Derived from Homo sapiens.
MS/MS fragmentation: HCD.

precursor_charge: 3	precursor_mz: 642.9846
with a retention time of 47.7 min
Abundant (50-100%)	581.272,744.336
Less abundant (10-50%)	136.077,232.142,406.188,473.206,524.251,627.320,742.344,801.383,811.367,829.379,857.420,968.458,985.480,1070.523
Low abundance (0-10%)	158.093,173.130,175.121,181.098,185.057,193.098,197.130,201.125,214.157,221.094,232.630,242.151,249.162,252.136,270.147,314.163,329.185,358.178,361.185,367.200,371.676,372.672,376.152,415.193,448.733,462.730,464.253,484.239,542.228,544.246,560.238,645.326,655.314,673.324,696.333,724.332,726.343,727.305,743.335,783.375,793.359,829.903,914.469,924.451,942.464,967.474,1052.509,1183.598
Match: PTAPPYDSIQIYGYEGR (prob. 99%)
Molecular formula: C88H127N21O28
Monoisotopic mass: 1925.9159 Da
Mass error: +8.3 ppm
Intensity explained: 87%
Backbone bonds with an ion: 14 of 16
Annotation:
y1	175.121
y2	232.142
y3	361.185
y3^2	181.098
y4	524.251
y5	581.272
y6	744.336
y6^2	372.672
y7	857.420
y8	985.480
b3	270.147
b4	367.200
b5	464.253
b6	627.320
b7	742.344
b8	829.379
b9	942.464
b10	1070.523
b11	1183.598
y1-NH3	158.093
y6-NH3	727.305
y8-H2O	967.474
y8-NH3	968.458
y8-H2O^2	484.239
b3-H2O	252.136
b7-H2O	724.332
b8-H2O	811.367
b9-H2O	924.451
b10-H2O	1052.509
a3	242.151
a8	801.383
a9	914.469
int(SI-CO)	173.130
int(YG-CO)	193.098
int(SI)	201.125
int(YG)	221.094
int(SIQ)	329.185
int(PPY)	358.178
int(PYD)	376.152
int(PPYD)	473.206
int(PPYDS)	560.238
int(PPYDSI)	673.324
imm(Y)	136.077